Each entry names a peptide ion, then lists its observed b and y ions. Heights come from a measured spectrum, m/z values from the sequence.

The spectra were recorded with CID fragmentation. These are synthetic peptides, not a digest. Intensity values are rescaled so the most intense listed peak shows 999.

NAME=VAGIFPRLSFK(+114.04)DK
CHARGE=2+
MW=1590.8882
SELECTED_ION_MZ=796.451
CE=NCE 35
m/z, I(rel), ion
1445.790, 420, b(12)+
1421.790, 50, y(11)+
1364.769, 40, y(10)+
1330.763, 400, b(11)+
1251.684, 579, y(9)+
1104.616, 999, y(8)+
1088.625, 509, b(10)+
1007.563, 70, y(7)+
941.557, 280, b(9)+
854.525, 120, b(8)+
851.462, 100, y(6)+
746.917, 440, y(12)++
741.441, 190, b(7)+
738.378, 230, y(5)+
723.399, 470, b(12)++
711.399, 839, y(11)++
682.888, 200, y(10)++
665.885, 120, b(11)++
651.346, 260, y(4)+
626.346, 829, y(9)++
585.340, 30, b(6)+
552.812, 200, y(8)++
544.816, 90, b(10)++
504.278, 260, y(3)+
488.287, 160, b(5)+
471.282, 20, b(9)++
427.766, 30, b(8)++
426.235, 20, y(6)++
371.224, 20, b(7)++
341.218, 150, b(4)+
262.140, 170, y(2)+
228.134, 60, b(3)+
END

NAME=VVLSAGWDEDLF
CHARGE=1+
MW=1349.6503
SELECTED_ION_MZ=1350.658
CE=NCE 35
m/z, I(rel), ion
1251.589, 20, y(11)+
1185.579, 999, b(11)+
1152.521, 430, y(10)+
1072.495, 569, b(10)+
1039.437, 230, y(9)+
957.468, 130, b(9)+
952.405, 130, y(8)+
881.368, 100, y(7)+
828.425, 80, b(8)+
824.346, 60, y(6)+
713.398, 100, b(7)+
527.319, 20, b(6)+
END

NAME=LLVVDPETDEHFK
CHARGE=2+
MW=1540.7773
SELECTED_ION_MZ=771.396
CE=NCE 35
m/z, I(rel), ion
1395.679, 30, b(12)+
1315.616, 80, y(11)+
1248.611, 30, b(11)+
1216.548, 320, y(10)+
1117.480, 509, y(9)+
1111.552, 20, b(10)+
1002.453, 999, y(8)+
982.509, 30, b(9)+
905.400, 30, y(7)+
867.482, 20, b(8)+
776.357, 10, y(6)+
714.854, 60, y(12)++
698.343, 10, b(12)++
675.310, 30, y(5)+
658.312, 410, y(11)++
608.778, 150, y(10)++
560.283, 50, y(4)+
559.243, 90, y(9)++
540.339, 230, b(5)+
501.730, 150, y(8)++
431.240, 40, y(3)+
425.312, 70, b(4)+
326.244, 160, b(3)+
294.181, 20, y(2)+
227.175, 80, b(2)+
END